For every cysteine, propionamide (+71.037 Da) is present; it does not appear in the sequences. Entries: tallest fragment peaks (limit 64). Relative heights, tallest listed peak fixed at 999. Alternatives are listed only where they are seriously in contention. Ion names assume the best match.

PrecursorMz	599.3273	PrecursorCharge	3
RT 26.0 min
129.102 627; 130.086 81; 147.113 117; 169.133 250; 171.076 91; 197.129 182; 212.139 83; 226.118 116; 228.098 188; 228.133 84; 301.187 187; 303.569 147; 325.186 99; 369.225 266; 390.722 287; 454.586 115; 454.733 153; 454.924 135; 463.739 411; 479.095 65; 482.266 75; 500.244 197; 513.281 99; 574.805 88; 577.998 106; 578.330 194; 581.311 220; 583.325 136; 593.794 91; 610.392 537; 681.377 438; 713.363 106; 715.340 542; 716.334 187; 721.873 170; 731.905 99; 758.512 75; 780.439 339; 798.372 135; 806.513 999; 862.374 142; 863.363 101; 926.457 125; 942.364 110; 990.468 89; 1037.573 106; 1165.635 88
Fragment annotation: y1+ +K at 147.113, y3+ +GP at 301.187, y6+ +PIV at 610.392, y8+ +PV at 806.513, b4+ at 513.281, b6+ +SD at 715.340, b7+ +M(+15.99) at 862.374, b8+ +K at 990.468, b10++ +PV at 593.794, y1-H2O+ at 129.102, y1-NH3+ at 130.086, b7-CH4SO+ at 798.372, parent-CH4SO+++ at 577.998, parent-CH4SO+++ isotope at 578.330
Candidates:
1. LRNESDM(+15.99)KPVPIVGPK (0.90)
Mods: oxidation on M7; Molecular formula: C78H134N22O24S; Precursor mass error: -3.4 ppm; Share of listed intensity explained: 43%; Cleavages seen: 7 of 15; Source protein: Saccharopine dehydrogenase-like oxidoreductase (SCCPDH, Q3T067); Protein's organism: Bos taurus; Neutral mass: 1794.960 Da
Another precursor seems to contribute: GSTSTPVQGSIPEGKPPR [z=3] - y3+ at 369.225, y7+ at 780.439, y10+ at 1037.573, y11+ at 1165.635

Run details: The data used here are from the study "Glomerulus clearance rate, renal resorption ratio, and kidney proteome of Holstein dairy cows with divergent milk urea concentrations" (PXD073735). The specimen is from Bos taurus. Sample conditions: strain: German Holstein; material: kidney cortex and medulla; medium: total mixed ration, 15% crude protein. The digesting enzyme was trypsin. The experiment used Q Exactive HF as its mass spectrometer.